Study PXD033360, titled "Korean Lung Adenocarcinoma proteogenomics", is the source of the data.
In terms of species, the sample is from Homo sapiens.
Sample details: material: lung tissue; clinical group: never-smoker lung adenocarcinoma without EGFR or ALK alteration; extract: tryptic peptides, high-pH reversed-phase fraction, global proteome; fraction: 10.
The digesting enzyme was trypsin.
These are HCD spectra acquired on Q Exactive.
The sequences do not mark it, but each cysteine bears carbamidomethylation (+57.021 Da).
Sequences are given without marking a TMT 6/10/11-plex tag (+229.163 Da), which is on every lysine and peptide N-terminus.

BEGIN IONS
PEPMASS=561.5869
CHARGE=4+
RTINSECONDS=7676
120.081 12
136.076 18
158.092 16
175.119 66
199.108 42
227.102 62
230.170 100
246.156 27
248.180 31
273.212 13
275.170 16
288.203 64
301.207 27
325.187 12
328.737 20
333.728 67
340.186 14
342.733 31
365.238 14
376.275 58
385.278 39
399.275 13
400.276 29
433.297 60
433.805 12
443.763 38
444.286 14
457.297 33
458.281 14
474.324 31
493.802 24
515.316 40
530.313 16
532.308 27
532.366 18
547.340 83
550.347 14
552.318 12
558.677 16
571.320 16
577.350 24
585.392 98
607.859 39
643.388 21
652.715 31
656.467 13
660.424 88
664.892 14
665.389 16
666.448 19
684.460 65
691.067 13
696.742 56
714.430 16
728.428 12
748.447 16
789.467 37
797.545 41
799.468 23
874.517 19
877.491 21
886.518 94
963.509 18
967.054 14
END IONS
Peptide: YRPVAVALDTKGPEIR
Posterior probability: 99%
Modified residues: only the fixed ones
Precursor error: -0.8 ppm
Matched intensity: 30%
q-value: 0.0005
Annotation:
| m/z | ion |
|---|---|
| 230.170 | cleaved tag |
| 175.119 | y1 |
| 288.203 | y2 |
| 515.316 | y7(2+) |
| 607.859 | b9(2+) |
| 652.715 | b14(3+) |
| 532.308 | b2-NH3 |
| 493.802 | b7(2+) |
| 577.350 | b12(3+) |
| 136.076 | Imm-Y |
| 665.389 | y10(2+)+i |
| 571.320 | y5 |
| 158.092 | y1-NH3 |
| 275.170 | b2(2+) |
| 714.430 | y11(2+) |
| 748.447 | parent(3+) |
| 340.186 | int(PEI) |
| 365.238 | a1 |
| 458.281 | b6(2+) |
| 550.347 | b8(2+) |
| 664.892 | y10(2+) |
| 728.428 | b4-NH3 |